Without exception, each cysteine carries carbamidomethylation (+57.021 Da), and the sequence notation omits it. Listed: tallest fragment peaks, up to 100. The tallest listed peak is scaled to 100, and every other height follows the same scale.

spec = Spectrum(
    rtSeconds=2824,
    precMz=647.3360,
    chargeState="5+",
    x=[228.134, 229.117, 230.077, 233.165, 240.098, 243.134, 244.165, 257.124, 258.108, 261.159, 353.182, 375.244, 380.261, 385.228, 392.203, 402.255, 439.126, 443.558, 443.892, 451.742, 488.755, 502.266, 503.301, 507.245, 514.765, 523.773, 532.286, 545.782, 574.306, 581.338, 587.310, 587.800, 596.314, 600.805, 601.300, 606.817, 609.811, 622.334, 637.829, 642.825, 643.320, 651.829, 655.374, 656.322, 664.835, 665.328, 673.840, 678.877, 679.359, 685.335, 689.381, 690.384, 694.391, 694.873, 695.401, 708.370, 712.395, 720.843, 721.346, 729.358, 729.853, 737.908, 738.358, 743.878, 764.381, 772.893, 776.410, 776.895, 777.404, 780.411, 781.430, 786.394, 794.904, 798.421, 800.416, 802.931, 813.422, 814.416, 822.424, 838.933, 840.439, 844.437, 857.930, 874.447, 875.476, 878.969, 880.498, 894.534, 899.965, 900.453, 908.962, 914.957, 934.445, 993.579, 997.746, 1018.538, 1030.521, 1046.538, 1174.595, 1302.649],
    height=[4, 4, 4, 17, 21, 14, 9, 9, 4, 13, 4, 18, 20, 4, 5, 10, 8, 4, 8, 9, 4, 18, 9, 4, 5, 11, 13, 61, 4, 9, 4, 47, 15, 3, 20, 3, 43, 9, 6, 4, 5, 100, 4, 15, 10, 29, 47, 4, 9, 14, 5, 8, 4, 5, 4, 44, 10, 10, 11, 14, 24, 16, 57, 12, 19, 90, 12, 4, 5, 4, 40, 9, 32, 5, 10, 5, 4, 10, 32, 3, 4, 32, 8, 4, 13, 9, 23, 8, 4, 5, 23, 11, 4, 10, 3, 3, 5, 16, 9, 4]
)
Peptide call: SPLGPRHETAQQLEVLEQQSTSLGQDARR selected as M+1 (prob. 0.90)
Molecular formula: C134H223N45O48
Monoisotopic mass: 3230.6392 Da
Intensity explained: 65%
Cleavages seen: 14 of 28
Taxon: Homo sapiens
Measured neutral mass: 3231.644 Da (M+1 peak)
Order taken from the database: S1-E8, T9-A10, S22-D26, A27-R29
Ion assignments: y3 402.255, y8²⁺ 451.742, y9²⁺ 502.266, y10²⁺ 545.782, y11²⁺ 609.811, y12²⁺ 673.840, y13²⁺ 738.358, y14²⁺ 794.904, y15²⁺ 844.437, y16²⁺ 908.962, b8 874.447, b10 1046.538, b10²⁺ 523.773, b11 1174.595, b11²⁺ 587.800, b11³⁺ 392.203, b12 1302.649, b12²⁺ 651.829, b13²⁺ 708.370, b14²⁺ 772.893, b15²⁺ 822.424, b16²⁺ 878.969, y3-NH3 385.228, y6-NH3 685.335, y7-NH3 798.421, y11-H2O²⁺ 600.805, y11-NH3²⁺ 601.300, y12-H2O²⁺ 664.835, y12-NH3²⁺ 665.328, y13-H2O²⁺ 729.358, y13-NH3²⁺ 729.853, y14-NH3²⁺ 786.394, y16-NH3²⁺ 900.453, b10-H2O²⁺ 514.765, b12-H2O²⁺ 642.825, b12-NH3²⁺ 643.320, b14-NH3²⁺ 764.381, b15-H2O²⁺ 813.422, a10 1018.538, int. EV 229.117, int. EQ-H2O 240.098, int. LE 243.134, int. QQ 257.124, int. EQ 258.108

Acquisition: Organism: Homo sapiens. Conditions of this sample: strain: MDA-MB-231; material: conditioned medium (secretome); method: SILAC, Q Exactive. The digestion used trypsin. Acquired with HCD fragmentation.